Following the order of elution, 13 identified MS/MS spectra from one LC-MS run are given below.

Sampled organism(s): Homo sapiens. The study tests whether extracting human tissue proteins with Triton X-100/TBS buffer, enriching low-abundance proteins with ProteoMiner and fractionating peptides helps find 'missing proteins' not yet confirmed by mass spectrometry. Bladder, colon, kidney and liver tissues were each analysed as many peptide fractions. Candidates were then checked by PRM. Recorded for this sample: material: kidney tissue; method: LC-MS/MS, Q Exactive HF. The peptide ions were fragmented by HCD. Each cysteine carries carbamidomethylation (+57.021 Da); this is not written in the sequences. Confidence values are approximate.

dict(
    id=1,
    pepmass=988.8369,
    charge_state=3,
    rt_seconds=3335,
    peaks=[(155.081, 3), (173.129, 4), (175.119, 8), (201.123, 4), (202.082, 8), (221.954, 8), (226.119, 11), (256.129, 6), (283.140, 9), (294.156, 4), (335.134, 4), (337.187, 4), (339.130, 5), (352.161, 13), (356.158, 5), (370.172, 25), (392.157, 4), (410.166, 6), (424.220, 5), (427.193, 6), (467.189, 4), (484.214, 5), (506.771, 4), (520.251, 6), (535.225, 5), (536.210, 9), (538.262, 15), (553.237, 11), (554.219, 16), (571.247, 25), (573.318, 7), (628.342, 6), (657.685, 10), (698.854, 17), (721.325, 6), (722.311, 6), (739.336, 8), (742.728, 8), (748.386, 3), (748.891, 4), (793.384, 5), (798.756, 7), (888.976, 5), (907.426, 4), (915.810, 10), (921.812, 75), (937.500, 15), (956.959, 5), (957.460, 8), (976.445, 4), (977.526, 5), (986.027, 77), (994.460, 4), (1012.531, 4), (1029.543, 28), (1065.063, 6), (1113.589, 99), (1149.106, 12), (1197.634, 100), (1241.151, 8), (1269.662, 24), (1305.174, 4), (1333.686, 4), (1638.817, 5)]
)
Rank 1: SNPGAGSPAPASPPPLAVPGTEGRPEPVAMR
Confidence: near certain, 99%
Modifications: none; Molecular formula: C128H206N38O41S; Intensity explained: 83%; Backbone bonds with an ion: 18 of 30
Fragment annotation:
| m/z | ion |
|---|---|
| 155.081 | int(PG) |
| 175.119 | y1 |
| 202.082 | b2 |
| 226.119 | int(PGA) |
| 256.129 | int(SPA) |
| 283.140 | int(PGAG) |
| 337.187 | int(PAPA) |
| 339.130 | b4-NH3 |
| 356.158 | b4 |
| 370.172 | int(PGAGS) |
| 410.166 | b5-NH3 |
| 424.220 | int(PAPAS) |
| 427.193 | b5 |
| 467.189 | b6-NH3 |
| 484.214 | b6 |
| 506.771 | y9^2 |
| 553.237 | b7-H2O |
| 554.219 | b7-NH3 |
| 571.247 | b7 |
| 573.318 | y5 |
| 698.854 | y13^2 |
| 721.325 | b9-H2O |
| 722.311 | b9-NH3 |
| 739.336 | b9 |
| 748.386 | y14^2 |
| 748.891 | y14^2+i |
| 888.976 | y17^2 |
| 907.426 | b11 |
| 921.812 | y29^3 |
| 937.500 | y18^2 |
| 976.445 | b12-H2O |
| 986.027 | y19^2 |
| 994.460 | b12 |
| 1012.531 | y9 |
| 1029.543 | y20^2 |
| 1065.063 | y21^2 |
| 1113.589 | y22^2 |
| 1149.106 | y23^2 |
| 1197.634 | y24^2 |
| 1241.151 | y25^2 |
| 1269.662 | y26^2 |
| 1305.174 | y27^2 |
| 1333.686 | y28^2 |

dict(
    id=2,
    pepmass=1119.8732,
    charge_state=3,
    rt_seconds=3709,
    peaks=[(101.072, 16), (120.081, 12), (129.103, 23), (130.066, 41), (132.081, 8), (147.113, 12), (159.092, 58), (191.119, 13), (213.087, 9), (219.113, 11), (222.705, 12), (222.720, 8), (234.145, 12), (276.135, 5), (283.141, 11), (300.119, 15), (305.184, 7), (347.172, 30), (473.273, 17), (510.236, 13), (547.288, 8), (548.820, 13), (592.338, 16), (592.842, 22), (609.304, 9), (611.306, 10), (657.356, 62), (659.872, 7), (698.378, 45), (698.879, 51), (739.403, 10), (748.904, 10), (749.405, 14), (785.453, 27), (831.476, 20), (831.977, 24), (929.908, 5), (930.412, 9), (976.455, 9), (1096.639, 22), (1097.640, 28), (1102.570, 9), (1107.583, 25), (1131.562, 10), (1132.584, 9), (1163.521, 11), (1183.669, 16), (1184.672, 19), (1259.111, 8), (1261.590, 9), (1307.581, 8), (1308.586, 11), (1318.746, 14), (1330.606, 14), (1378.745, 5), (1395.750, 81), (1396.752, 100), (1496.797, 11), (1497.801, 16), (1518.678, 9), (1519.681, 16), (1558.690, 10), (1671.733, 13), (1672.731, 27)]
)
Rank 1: (carb)-FQYVETHGEVCPANWTPDSPTIKPSPAASK
Confidence: very likely, 90%
Modifications: carbamylation on the N-terminus; Molecular formula: C149H221N39O48S; Intensity explained: 63%; Backbone bonds with an ion: 10 of 29
Fragment annotation:
| m/z | ion |
|---|---|
| 101.072 | Imm-Q |
| 120.081 | Imm-F |
| 129.103 | y1-H2O |
| 147.113 | y1 |
| 159.092 | Imm-W |
| 234.145 | y2 |
| 283.141 | int(PAN) |
| 300.119 | int(PDS) |
| 305.184 | y3 |
| 473.273 | y5 |
| 548.820 | y11^2 |
| 592.338 | y12^2 |
| 592.842 | y12^2+i |
| 611.306 | int(PDSPTI) |
| 657.356 | y7 |
| 698.378 | y14^2 |
| 698.879 | y14^2+i |
| 748.904 | y15^2 |
| 749.405 | y15^2+i |
| 785.453 | y8 |
| 930.412 | b7-H2O |
| 1096.639 | y11 |
| 1097.640 | y11+i |
| 1183.669 | y12 |
| 1184.672 | y12+i |
| 1395.750 | y14 |
| 1396.752 | y14+i |
| 1496.797 | y15 |
| 1497.801 | y15+i |

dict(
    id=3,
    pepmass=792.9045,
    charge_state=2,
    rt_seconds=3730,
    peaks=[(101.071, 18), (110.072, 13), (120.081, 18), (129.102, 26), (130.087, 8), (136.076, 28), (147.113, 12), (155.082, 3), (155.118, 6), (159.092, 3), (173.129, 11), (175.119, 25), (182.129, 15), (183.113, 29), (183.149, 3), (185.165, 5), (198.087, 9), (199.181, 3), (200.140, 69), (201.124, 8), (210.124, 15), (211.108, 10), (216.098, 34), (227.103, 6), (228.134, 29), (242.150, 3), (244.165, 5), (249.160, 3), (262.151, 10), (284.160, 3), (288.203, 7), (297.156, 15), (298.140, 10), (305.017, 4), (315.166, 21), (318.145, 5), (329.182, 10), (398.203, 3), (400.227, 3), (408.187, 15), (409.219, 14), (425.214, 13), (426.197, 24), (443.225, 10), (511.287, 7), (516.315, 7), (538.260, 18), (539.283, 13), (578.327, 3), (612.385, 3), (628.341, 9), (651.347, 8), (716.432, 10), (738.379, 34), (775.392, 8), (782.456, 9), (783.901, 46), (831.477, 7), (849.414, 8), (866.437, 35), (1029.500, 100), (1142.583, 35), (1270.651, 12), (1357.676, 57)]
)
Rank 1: QVSQIYQSIEFSR
Confidence: near certain, 99%
Modifications: none; Molecular formula: C70H109N19O23; Intensity explained: 79%; Backbone bonds with an ion: 11 of 12
Fragment annotation:
| m/z | ion |
|---|---|
| 101.071 | a1 |
| 120.081 | Imm-F |
| 136.076 | Imm-Y |
| 173.129 | int(SI-CO) |
| 175.119 | y1 |
| 183.113 | int(SI-H2O) |
| 198.087 | int(SQ-H2O) |
| 200.140 | a2 |
| 201.124 | int(SI) |
| 210.124 | b2-H2O |
| 211.108 | b2-NH3 |
| 216.098 | int(SQ) |
| 228.134 | b2 |
| 242.150 | int(QI) |
| 262.151 | y2 |
| 297.156 | b3-H2O |
| 298.140 | b3-NH3 |
| 315.166 | b3 |
| 329.182 | int(SQI) |
| 409.219 | y3 |
| 425.214 | b4-H2O |
| 426.197 | b4-NH3 |
| 443.225 | b4 |
| 538.260 | y4 |
| 539.283 | b5-NH3 |
| 651.347 | y5 |
| 738.379 | y6 |
| 783.901 | precursor-H2O^2 |
| 849.414 | y7-NH3 |
| 866.437 | y7 |
| 1029.500 | y8 |
| 1142.583 | y9 |
| 1270.651 | y10 |
| 1357.676 | y11 |

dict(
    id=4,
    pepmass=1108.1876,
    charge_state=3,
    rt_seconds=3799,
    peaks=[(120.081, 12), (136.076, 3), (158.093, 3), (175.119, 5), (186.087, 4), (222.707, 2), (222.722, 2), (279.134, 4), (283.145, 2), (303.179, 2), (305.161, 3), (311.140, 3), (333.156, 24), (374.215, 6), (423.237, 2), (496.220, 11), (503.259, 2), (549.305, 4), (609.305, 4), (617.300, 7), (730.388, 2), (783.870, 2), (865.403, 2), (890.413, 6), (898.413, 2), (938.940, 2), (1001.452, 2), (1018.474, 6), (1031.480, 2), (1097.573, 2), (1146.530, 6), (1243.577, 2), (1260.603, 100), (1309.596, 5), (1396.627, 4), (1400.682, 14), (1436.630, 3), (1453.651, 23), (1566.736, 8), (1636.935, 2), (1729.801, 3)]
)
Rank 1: (ac)-SGEVDELFDVKNAFYIGSYQQCINEAQR
Confidence: near certain, 98%
Modifications: acetylation on the N-terminus; Molecular formula: C145H216N38O50S; Intensity explained: 51%; Backbone bonds with an ion: 16 of 27
Fragment annotation:
| m/z | ion |
|---|---|
| 120.081 | Imm-F |
| 136.076 | Imm-Y |
| 158.093 | y1-NH3 |
| 175.119 | y1 |
| 303.179 | y2 |
| 333.156 | int(NAF) |
| 374.215 | y3 |
| 496.220 | int(NAFY) |
| 503.259 | y4 |
| 617.300 | y5 |
| 730.388 | y6 |
| 783.870 | y13^2 |
| 865.403 | y14^2 |
| 890.413 | y7 |
| 938.940 | y15^2 |
| 1001.452 | y8-NH3 |
| 1018.474 | y8 |
| 1031.480 | y17^2 |
| 1146.530 | y9 |
| 1243.577 | b11-H2O |
| 1309.596 | y10 |
| 1396.627 | y11 |
| 1436.630 | y12-NH3 |
| 1453.651 | y12 |
| 1566.736 | y13 |
| 1729.801 | y14 |

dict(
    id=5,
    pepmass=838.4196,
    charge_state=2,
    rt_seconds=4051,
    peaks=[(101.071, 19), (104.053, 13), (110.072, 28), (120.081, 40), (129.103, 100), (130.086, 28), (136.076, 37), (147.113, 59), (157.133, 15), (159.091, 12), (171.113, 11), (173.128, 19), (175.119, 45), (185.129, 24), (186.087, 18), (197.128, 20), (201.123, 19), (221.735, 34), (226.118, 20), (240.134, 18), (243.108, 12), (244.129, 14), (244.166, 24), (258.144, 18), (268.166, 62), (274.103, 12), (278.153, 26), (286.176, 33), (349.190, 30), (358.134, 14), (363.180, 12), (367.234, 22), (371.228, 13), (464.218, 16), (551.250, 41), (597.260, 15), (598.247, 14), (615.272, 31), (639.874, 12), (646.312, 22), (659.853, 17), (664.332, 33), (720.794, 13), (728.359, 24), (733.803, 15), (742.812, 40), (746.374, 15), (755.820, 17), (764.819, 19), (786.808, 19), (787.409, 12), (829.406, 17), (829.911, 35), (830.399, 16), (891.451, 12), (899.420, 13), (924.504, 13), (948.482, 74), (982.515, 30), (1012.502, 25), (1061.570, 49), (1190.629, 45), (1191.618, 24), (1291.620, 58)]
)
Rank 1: ANGDKEIGNIISDAMK
Confidence: near certain, 99%
Modifications: none; Molecular formula: C69H118N20O26S; Intensity explained: 51%; Backbone bonds with an ion: 13 of 15
Fragment annotation:
| m/z | ion |
|---|---|
| 104.053 | Imm-M |
| 129.103 | y1-H2O |
| 130.086 | y1-NH3 |
| 147.113 | y1 |
| 171.113 | int(IG) |
| 173.128 | int(IS-CO) |
| 186.087 | b2 |
| 201.123 | int(IS) |
| 240.134 | int(KE-H2O) |
| 243.108 | b3 |
| 244.129 | int(DK) |
| 258.144 | int(KE) |
| 274.103 | int(SDA) |
| 278.153 | y2 |
| 349.190 | y3 |
| 358.134 | b4 |
| 371.228 | int(KEI) |
| 464.218 | y4 |
| 551.250 | y5 |
| 597.260 | b6-H2O |
| 598.247 | b6-NH3 |
| 615.272 | b6 |
| 659.853 | y12^2 |
| 664.332 | y6 |
| 728.359 | b7 |
| 829.406 | precursor-H2O^2 |
| 829.911 | precursor-NH3^2 |
| 891.451 | y8 |
| 899.420 | b9 |
| 948.482 | y9 |
| 1012.502 | b10 |
| 1061.570 | y10 |

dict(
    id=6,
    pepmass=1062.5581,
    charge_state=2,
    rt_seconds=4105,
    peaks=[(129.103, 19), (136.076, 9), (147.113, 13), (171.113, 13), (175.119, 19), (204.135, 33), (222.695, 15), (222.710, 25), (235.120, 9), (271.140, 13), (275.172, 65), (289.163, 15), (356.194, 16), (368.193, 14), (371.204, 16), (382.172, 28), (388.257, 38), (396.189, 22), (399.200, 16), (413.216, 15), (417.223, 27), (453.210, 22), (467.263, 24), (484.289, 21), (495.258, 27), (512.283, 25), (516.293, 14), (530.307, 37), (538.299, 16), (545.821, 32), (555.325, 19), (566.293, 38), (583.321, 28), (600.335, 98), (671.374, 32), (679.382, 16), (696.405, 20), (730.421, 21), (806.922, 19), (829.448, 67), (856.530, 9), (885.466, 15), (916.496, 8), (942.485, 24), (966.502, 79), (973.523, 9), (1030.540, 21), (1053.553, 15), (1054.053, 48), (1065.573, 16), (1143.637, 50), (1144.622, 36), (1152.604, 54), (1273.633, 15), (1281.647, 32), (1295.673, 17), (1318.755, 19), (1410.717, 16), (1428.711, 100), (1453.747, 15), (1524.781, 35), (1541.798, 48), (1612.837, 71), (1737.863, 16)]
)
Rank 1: IGANGVAIFESVHGTAPDIAGK
Confidence: near certain, 99%
Modifications: none; Molecular formula: C94H150N26O30; Intensity explained: 69%; Backbone bonds with an ion: 17 of 21
Fragment annotation:
| m/z | ion |
|---|---|
| 129.103 | y1-H2O |
| 147.113 | y1 |
| 171.113 | b2 |
| 204.135 | y2 |
| 271.140 | int(NGV) |
| 275.172 | y3 |
| 356.194 | b4 |
| 388.257 | y4 |
| 396.189 | b5-NH3 |
| 413.216 | b5 |
| 453.210 | int(ESVH) |
| 484.289 | a6 |
| 495.258 | b6-NH3 |
| 512.283 | b6 |
| 555.325 | a7 |
| 566.293 | b7-NH3 |
| 583.321 | b7 |
| 600.335 | y6 |
| 671.374 | y7 |
| 679.382 | b8-NH3 |
| 696.405 | b8 |
| 806.922 | y16^2 |
| 829.448 | y9 |
| 966.502 | y10 |
| 1053.553 | precursor-H2O^2 |
| 1054.053 | precursor-NH3^2 |
| 1065.573 | y11 |
| 1152.604 | y12 |
| 1281.647 | y13 |
| 1295.673 | b13 |
| 1410.717 | y14-H2O |
| 1428.711 | y14 |
| 1453.747 | b15 |
| 1524.781 | b16 |
| 1541.798 | y15 |
| 1612.837 | y16 |

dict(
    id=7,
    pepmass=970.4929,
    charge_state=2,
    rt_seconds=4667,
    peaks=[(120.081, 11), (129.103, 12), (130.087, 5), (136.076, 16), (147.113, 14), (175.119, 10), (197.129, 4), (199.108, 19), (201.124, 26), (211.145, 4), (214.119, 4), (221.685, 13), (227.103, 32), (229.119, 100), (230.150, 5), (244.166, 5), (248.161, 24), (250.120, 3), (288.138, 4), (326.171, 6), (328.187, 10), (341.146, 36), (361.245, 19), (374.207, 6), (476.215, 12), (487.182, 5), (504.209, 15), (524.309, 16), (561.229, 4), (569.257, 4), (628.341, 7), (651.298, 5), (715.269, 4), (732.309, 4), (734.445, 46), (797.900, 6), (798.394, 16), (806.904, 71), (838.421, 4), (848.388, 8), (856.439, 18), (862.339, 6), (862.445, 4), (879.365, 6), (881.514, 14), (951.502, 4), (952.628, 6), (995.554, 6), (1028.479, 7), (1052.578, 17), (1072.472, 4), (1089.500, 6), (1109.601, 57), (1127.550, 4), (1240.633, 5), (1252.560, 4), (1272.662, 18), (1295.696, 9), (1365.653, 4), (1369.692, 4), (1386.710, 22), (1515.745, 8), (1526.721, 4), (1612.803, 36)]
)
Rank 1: VEVPENYGGNFPLYLTK
Confidence: near certain, 99%
Modifications: none; Molecular formula: C91H134N20O27; Intensity explained: 82%; Backbone bonds with an ion: 14 of 16
Fragment annotation:
| m/z | ion |
|---|---|
| 120.081 | Imm-F |
| 129.103 | y1-H2O |
| 130.087 | y1-NH3 |
| 136.076 | Imm-Y |
| 147.113 | y1 |
| 197.129 | int(VP) |
| 199.108 | int(PE-CO) |
| 201.124 | a2 |
| 211.145 | int(PL) |
| 227.103 | int(PE) |
| 229.119 | b2 |
| 230.150 | y2-H2O |
| 248.161 | y2 |
| 326.171 | int(EVP) |
| 328.187 | b3 |
| 341.146 | int(PEN) |
| 361.245 | y3 |
| 374.207 | int(PLY) |
| 504.209 | int(PENY) |
| 524.309 | y4 |
| 561.229 | int(PENYG) |
| 651.298 | b6-NH3 |
| 734.445 | y6 |
| 797.900 | y14-H2O^2 |
| 798.394 | y14-NH3^2 |
| 806.904 | y14^2 |
| 856.439 | y15^2 |
| 881.514 | y7 |
| 995.554 | y8 |
| 1052.578 | y9 |
| 1109.601 | y10 |
| 1272.662 | y11 |
| 1369.692 | y12-NH3 |
| 1386.710 | y12 |
| 1515.745 | y13 |
| 1612.803 | y14 |

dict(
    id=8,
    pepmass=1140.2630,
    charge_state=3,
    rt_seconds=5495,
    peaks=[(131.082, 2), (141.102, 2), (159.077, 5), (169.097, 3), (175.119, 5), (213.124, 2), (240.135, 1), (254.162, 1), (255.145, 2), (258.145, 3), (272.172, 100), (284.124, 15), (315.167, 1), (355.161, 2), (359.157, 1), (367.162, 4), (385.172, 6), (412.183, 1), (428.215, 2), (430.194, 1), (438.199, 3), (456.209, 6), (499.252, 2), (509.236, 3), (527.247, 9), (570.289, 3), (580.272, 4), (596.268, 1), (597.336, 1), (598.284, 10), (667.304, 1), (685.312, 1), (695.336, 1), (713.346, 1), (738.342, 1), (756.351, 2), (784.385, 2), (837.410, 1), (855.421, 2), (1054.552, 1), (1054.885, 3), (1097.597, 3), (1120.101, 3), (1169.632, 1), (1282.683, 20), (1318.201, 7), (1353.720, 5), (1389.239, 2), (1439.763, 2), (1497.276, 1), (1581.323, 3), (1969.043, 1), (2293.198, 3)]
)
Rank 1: SAVPADTAAAPEVGPVLRPLYMDVQATTPLDPR
Confidence: very likely, 90%
Modifications: none; Molecular formula: C151H244N40O48S; Intensity explained: 83%; Backbone bonds with an ion: 14 of 32
Fragment annotation:
| m/z | ion |
|---|---|
| 131.082 | a2 |
| 141.102 | int(PA-CO) |
| 159.077 | b2 |
| 169.097 | int(PA) |
| 175.119 | y1 |
| 240.135 | b3-H2O |
| 254.162 | y2-H2O |
| 255.145 | y2-NH3 |
| 258.145 | b3 |
| 272.172 | y2 |
| 284.124 | int(PAD) |
| 315.167 | int(TAAA) |
| 359.157 | int(ADTA) |
| 385.172 | int(PADT) |
| 456.209 | int(PADTA) |
| 527.247 | int(PADTAA) |
| 597.336 | y5 |
| 695.336 | b8-H2O |
| 713.346 | b8 |
| 784.385 | b9 |
| 837.410 | b10-H2O |
| 855.421 | b10 |
| 1054.552 | y30^3 |
| 1054.885 | y30^3+i |
| 1097.597 | y10 |
| 1120.101 | y20^2 |
| 1169.632 | y21^2 |
| 1282.683 | y23^2 |
| 1318.201 | y24^2 |
| 1353.720 | y25^2 |
| 1389.239 | y26^2 |
| 1439.763 | y27^2 |
| 1497.276 | y28^2 |
| 1581.323 | y30^2 |

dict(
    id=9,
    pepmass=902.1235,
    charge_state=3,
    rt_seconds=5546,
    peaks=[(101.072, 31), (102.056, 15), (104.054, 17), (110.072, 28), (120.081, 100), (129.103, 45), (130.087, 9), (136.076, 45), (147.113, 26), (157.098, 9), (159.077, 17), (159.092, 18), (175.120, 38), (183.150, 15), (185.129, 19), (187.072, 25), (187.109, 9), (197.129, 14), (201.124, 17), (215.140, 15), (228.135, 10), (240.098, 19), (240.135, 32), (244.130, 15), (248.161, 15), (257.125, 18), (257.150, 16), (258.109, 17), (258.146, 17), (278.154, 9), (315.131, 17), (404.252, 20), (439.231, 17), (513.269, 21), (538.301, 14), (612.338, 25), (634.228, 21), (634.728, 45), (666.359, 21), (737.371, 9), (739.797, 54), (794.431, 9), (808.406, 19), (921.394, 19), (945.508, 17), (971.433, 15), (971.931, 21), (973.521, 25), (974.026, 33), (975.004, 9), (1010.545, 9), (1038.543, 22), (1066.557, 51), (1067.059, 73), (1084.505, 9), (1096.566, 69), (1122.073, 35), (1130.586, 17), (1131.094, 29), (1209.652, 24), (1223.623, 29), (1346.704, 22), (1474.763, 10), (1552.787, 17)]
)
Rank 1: ASVGEQGEGSTILQHISTLESIYQR at M+1
Confidence: very likely, 90%
Modifications: none; Molecular formula: C115H187N33O42; Intensity explained: 47%; Backbone bonds with an ion: 12 of 24
Fragment annotation:
| m/z | ion |
|---|---|
| 101.072 | Imm-Q |
| 102.056 | Imm-E |
| 110.072 | Imm-H |
| 136.076 | Imm-Y |
| 159.077 | b2 |
| 175.120 | y1 |
| 240.135 | b3-H2O |
| 244.130 | int(SVG) |
| 258.146 | b3 |
| 315.131 | int(GEQ) |
| 439.231 | int(HIST) |
| 666.359 | y5 |
| 794.431 | y13^2 |
| 973.521 | y17^2 |
| 974.026 | y17^2+i |
| 1066.557 | y19^2 |
| 1067.059 | y19^2+i |
| 1096.566 | y9 |
| 1122.073 | y20-NH3^2 |
| 1130.586 | y20^2 |
| 1131.094 | y20^2+i |
| 1209.652 | y10 |
| 1223.623 | y22^2 |
| 1346.704 | y11 |
| 1474.763 | y12 |

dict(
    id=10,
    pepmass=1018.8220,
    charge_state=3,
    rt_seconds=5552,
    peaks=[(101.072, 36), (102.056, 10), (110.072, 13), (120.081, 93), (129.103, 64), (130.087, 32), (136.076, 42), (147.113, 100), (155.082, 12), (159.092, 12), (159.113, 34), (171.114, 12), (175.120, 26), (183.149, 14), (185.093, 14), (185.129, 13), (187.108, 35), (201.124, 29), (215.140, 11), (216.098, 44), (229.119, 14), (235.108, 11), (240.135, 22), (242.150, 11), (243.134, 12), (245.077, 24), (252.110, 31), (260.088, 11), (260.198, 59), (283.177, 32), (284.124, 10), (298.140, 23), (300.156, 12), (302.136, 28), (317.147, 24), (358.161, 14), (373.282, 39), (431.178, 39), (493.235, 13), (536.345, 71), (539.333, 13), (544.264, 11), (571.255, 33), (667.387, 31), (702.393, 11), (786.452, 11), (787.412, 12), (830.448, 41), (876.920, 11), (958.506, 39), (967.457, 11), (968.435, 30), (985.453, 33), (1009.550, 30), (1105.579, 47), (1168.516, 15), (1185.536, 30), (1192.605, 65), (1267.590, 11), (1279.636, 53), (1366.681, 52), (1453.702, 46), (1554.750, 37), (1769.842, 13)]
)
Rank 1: SVDELNNNVEAVSQTSSSSFQYMYLLK at M+1
Confidence: very likely, 90%
Modifications: none; Molecular formula: C132H205N33O48S; Intensity explained: 81%; Backbone bonds with an ion: 20 of 26
Fragment annotation:
| m/z | ion |
|---|---|
| 101.072 | Imm-Q |
| 102.056 | Imm-E |
| 120.081 | Imm-F |
| 129.103 | y1-H2O |
| 130.087 | y1-NH3 |
| 136.076 | Imm-Y |
| 147.113 | y1 |
| 159.113 | a2 |
| 171.114 | int(AV) |
| 187.108 | b2 |
| 201.124 | int(VE-CO) |
| 215.140 | int(EL-CO) |
| 216.098 | int(SQ) |
| 229.119 | int(VE) |
| 235.108 | int(SF) |
| 243.134 | int(EL) |
| 245.077 | int(DE) |
| 260.198 | y2 |
| 284.124 | b3-H2O |
| 300.156 | int(VEA) |
| 302.136 | b3 |
| 317.147 | int(SQT) |
| 358.161 | int(DEL) |
| 373.282 | y3 |
| 431.178 | b4 |
| 536.345 | y4 |
| 544.264 | b5 |
| 667.387 | y5 |
| 830.448 | y6 |
| 876.920 | y15-NH3^2 |
| 958.506 | y7 |
| 967.457 | b9-H2O |
| 968.435 | b9-NH3 |
| 985.453 | b9 |
| 1105.579 | y8 |
| 1168.516 | b11-NH3 |
| 1185.536 | b11 |
| 1192.605 | y9 |
| 1267.590 | b12-NH3 |
| 1279.636 | y10 |
| 1366.681 | y11 |
| 1453.702 | y12 |
| 1554.750 | y13 |
| 1769.842 | y15 |

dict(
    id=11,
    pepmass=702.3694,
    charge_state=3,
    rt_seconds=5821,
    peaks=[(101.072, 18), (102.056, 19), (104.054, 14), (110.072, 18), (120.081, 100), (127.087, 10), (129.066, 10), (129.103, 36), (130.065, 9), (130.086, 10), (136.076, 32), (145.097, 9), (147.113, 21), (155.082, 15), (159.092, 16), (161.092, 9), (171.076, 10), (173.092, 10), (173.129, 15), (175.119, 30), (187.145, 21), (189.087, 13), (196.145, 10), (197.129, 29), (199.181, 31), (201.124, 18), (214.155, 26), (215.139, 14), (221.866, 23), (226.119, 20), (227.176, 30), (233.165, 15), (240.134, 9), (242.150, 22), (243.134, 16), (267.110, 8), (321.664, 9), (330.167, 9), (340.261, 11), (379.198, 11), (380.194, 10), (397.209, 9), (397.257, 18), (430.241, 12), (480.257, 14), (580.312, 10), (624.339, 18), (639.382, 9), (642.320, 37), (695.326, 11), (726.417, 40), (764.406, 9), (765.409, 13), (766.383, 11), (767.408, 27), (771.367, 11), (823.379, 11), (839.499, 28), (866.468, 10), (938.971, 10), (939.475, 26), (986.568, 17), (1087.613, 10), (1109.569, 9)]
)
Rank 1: QIATLDFNDTFLSIEHLK
Confidence: very likely, 90%
Modifications: none; Molecular formula: C96H149N23O30; Intensity explained: 38%; Backbone bonds with an ion: 8 of 17
Fragment annotation:
| m/z | ion |
|---|---|
| 101.072 | a1 |
| 102.056 | Imm-E |
| 110.072 | Imm-H |
| 120.081 | Imm-F |
| 129.103 | y1-H2O |
| 130.086 | y1-NH3 |
| 147.113 | y1 |
| 214.155 | a2 |
| 242.150 | b2 |
| 330.167 | int(TLD) |
| 380.194 | int(IEH) |
| 397.209 | b4-NH3 |
| 397.257 | y3 |
| 624.339 | b6-H2O |
| 639.382 | y5 |
| 726.417 | y6 |
| 839.499 | y7 |
| 986.568 | y8 |
| 1087.613 | y9 |

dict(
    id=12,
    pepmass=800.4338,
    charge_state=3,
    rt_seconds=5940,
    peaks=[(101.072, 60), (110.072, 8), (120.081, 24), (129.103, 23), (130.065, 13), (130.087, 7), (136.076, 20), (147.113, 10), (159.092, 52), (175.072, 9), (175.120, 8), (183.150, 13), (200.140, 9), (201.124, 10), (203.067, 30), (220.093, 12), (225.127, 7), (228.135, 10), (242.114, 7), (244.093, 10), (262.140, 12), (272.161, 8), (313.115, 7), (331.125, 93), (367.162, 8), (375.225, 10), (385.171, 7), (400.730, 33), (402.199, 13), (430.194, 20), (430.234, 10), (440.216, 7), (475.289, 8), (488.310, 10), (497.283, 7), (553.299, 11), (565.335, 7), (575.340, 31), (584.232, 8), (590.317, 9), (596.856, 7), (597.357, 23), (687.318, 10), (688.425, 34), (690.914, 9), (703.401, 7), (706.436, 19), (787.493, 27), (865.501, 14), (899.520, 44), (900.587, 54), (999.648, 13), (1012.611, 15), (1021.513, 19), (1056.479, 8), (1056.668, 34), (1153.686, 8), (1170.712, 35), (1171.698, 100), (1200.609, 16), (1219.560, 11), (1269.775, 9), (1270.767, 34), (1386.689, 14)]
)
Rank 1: (carb)-GSEELIKSDQVNGVLVLSLLDK
Confidence: very likely, 90%
Modifications: carbamylation on the N-terminus; Molecular formula: C104H179N27O37; Intensity explained: 41%; Backbone bonds with an ion: 12 of 21
Fragment annotation:
| m/z | ion |
|---|---|
| 101.072 | Imm-Q |
| 129.103 | y1-H2O |
| 130.087 | y1-NH3 |
| 147.113 | y1 |
| 262.140 | y2 |
| 313.115 | int(SDQ-H2O) |
| 331.125 | int(SDQ) |
| 375.225 | y3 |
| 430.194 | int(SDQV) |
| 488.310 | y4 |
| 575.340 | y5 |
| 688.425 | y6 |
| 690.914 | y13-NH3^2 |
| 787.493 | y7 |
| 900.587 | y8 |
| 999.648 | y9 |
| 1056.668 | y10 |
| 1153.686 | y11-NH3 |
| 1170.712 | y11 |
| 1269.775 | y12 |

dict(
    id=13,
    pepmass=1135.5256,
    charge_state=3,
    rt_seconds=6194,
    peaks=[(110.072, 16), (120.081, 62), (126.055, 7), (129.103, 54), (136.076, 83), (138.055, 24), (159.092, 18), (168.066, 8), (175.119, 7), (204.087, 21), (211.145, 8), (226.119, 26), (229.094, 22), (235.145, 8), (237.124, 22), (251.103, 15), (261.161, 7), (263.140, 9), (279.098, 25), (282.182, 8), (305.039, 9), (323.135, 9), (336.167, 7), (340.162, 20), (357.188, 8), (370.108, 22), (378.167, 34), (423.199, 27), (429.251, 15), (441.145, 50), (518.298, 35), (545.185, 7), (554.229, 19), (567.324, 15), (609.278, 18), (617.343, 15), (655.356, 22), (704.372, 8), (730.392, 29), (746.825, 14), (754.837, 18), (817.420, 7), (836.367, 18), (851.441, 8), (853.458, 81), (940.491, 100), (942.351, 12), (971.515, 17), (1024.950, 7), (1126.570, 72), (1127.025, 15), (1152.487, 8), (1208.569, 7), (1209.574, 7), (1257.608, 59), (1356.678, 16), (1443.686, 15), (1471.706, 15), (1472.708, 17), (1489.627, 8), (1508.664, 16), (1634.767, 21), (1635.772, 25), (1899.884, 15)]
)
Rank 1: NNKPLYSFEDNADYVYDVMWSPTHPALFA
Confidence: near certain, 99%
Modifications: none; Molecular formula: C158H218N36O47S; Intensity explained: 72%; Backbone bonds with an ion: 18 of 28
Fragment annotation:
| m/z | ion |
|---|---|
| 110.072 | Imm-H |
| 120.081 | Imm-F |
| 136.076 | Imm-Y |
| 159.092 | Imm-W |
| 211.145 | int(PL) |
| 229.094 | b2 |
| 235.145 | int(YV-CO) |
| 237.124 | y2 |
| 251.103 | int(YS) |
| 261.161 | int(LF) |
| 263.140 | int(YV) |
| 279.098 | int(DY) |
| 282.182 | int(PAL) |
| 336.167 | int(PTH) |
| 340.162 | b3-NH3 |
| 357.188 | b3 |
| 378.167 | int(DYV) |
| 423.199 | int(SPTH) |
| 429.251 | int(PALF) |
| 518.298 | y5 |
| 567.324 | b5 |
| 617.343 | int(PTHPAL) |
| 655.356 | y6 |
| 730.392 | b6 |
| 754.837 | b13^2 |
| 817.420 | b7 |
| 836.367 | b14^2 |
| 853.458 | y8 |
| 940.491 | y9 |
| 1024.950 | b17^2 |
| 1126.570 | y10 |
| 1208.569 | b10 |
| 1209.574 | b10+i |
| 1257.608 | y11 |
| 1356.678 | y12 |
| 1471.706 | y13 |
| 1472.708 | y13+i |
| 1508.664 | b13 |
| 1634.767 | y14 |
| 1635.772 | y14+i |